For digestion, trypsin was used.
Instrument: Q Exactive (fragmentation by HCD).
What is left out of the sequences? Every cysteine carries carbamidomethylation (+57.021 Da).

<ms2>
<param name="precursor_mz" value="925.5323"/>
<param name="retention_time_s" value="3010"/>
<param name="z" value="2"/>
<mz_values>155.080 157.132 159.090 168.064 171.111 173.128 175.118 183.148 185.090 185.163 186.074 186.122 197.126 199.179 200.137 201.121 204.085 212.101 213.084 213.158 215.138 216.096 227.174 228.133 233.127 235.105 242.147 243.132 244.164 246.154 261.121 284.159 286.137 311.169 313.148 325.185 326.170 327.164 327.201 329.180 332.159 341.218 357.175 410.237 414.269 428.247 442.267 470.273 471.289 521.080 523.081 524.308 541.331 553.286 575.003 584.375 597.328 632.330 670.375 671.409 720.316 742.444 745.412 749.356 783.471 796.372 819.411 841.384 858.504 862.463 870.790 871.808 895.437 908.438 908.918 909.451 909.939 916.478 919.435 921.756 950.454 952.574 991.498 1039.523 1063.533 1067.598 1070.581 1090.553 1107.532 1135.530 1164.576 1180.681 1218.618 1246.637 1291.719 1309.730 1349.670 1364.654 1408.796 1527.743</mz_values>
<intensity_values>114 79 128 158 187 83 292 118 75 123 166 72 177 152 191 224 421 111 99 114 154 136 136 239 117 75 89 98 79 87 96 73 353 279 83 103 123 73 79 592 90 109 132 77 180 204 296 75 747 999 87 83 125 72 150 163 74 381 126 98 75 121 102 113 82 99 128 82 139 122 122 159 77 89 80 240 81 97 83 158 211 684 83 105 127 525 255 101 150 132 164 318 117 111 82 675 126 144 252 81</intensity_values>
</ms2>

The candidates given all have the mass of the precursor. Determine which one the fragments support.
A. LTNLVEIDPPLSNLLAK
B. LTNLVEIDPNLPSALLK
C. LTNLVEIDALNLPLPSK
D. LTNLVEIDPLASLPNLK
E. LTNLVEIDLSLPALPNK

It is D, LTNLVEIDPLASLPNLK. Matched b and y ion counts: 11 for A, 11 for B, 11 for C, 14 for D and 12 for E.

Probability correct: 0.99
Matched peaks: 197.126 [b2-H2O]; 215.138 [b2]; 311.169 [b3-H2O]; 325.185 [internal LPN]; 326.170 [internal IDP]; 327.201 [internal NLV]; 329.180 [b3]; 414.269 [a4]; 428.247 [internal TNLV]; 442.267 [b4]; 471.289 [y4]; 524.308 [b5-NH3]; 541.331 [b5]; 584.375 [y5]; 670.375 [b6]; 671.409 [y6]; 742.444 [y7]; 952.574 [y9]; 1067.598 [y10]; 1180.681 [y11]; 1291.719 [y12-H2O]; 1309.730 [y12]; 1408.796 [y13]